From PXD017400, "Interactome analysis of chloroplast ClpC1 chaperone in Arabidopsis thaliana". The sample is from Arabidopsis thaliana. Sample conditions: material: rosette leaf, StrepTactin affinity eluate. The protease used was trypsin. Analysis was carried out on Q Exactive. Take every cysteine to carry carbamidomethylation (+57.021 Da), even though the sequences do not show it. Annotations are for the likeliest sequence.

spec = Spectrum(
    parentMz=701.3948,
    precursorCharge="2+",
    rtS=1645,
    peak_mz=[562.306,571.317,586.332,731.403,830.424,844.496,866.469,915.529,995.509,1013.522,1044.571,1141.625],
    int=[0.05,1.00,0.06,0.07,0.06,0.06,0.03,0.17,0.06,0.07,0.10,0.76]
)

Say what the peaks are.
731.403  y6+
844.496  y7+
915.529  y8+
1044.571  y9+
1141.625  y10+
571.317  y10++
562.306  y10-H2O++

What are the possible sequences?
FIPEAIGREIEK
Probability correct: 99%

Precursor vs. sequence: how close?
The error is +6.2 ppm relative to the theoretical m/z of 701.3905.